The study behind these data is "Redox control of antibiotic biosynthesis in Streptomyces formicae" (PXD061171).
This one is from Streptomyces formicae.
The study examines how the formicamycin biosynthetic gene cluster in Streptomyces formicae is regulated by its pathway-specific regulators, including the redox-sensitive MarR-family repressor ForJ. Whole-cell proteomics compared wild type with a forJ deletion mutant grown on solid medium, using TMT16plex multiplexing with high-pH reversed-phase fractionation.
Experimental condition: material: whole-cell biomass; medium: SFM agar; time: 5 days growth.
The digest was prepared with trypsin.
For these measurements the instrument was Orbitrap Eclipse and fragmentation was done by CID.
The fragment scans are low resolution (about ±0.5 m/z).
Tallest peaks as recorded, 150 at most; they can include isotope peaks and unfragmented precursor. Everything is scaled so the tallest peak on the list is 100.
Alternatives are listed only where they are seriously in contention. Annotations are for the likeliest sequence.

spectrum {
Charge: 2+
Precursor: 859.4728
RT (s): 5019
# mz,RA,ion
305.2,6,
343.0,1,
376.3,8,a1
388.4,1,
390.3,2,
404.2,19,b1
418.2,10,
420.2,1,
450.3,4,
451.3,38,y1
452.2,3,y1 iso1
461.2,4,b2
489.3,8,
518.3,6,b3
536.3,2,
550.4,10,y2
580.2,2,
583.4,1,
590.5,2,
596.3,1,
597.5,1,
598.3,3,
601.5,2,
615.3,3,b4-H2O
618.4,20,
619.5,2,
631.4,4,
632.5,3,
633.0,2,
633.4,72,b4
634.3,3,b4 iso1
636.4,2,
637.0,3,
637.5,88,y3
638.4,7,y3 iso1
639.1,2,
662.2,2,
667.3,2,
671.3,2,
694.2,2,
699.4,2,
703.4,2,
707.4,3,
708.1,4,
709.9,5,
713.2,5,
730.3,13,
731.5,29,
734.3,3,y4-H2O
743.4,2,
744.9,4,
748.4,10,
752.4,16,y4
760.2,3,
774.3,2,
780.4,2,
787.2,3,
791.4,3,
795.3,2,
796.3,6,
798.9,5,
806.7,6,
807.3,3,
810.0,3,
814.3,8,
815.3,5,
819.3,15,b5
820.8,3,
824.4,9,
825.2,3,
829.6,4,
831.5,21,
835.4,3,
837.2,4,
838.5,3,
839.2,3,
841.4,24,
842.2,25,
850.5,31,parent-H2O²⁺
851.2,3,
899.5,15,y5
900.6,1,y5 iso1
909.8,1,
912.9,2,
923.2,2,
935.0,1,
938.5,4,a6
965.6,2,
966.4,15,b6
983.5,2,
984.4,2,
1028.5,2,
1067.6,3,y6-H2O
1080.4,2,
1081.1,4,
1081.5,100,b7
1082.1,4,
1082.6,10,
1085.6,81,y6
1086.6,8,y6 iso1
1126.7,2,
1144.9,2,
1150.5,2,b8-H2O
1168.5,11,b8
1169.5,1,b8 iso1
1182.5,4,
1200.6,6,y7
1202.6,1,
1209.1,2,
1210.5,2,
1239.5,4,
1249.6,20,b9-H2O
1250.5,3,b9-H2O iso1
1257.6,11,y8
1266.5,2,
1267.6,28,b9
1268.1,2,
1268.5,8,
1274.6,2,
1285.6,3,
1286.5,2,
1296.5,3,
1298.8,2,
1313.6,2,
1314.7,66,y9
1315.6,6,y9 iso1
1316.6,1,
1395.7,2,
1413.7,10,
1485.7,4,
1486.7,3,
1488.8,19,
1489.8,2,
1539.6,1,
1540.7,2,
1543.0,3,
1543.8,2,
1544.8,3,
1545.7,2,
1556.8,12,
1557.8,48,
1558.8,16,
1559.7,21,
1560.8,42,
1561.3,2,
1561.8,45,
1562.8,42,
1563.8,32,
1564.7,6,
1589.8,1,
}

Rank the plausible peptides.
{"(+304.21)-VGGDWFDSVK(+304.21)": "99%"}

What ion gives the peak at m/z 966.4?
The peak at m/z 966.4 belongs to b6, i.e. the first 6 residues (VGGDWF), charge 1+.

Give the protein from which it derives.
PAS domain-containing protein (KY5_6797, A0A291QK52), residues 501 to 510.

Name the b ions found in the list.
b1, b2, b3, b4, b5, b6, b7, b8 and b9.